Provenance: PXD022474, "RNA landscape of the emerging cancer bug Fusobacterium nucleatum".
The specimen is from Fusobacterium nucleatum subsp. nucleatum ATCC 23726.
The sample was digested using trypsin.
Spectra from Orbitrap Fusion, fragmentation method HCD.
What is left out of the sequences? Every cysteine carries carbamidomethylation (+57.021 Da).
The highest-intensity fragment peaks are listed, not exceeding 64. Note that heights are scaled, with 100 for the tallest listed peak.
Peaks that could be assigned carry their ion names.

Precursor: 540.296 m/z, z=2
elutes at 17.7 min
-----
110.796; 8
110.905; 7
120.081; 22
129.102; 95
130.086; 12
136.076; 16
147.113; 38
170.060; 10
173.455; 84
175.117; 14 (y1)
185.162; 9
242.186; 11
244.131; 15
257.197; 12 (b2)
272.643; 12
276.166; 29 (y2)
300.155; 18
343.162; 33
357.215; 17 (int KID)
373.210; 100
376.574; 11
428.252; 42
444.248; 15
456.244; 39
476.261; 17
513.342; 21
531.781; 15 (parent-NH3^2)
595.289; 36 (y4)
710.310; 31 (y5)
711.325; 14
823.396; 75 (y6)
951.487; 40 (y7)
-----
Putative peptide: KKIDW(+3.99)ETR
Estimated probability: 90%
Competing matches: nothing close
Modifications: oxidation to kynurenine on W5 | Calculated monoisotopic mass: 1078.5771 Da | Intensity explained: 29% | Bond coverage: 6 of 7 | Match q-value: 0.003 | Source protein: N-acetyl sugar amidotransferase (HMPREF0397_1941, D5RFF6) | Position in protein: 34-41 | Taxon: Fusobacterium nucleatum | Neutral mass: 1078.577 Da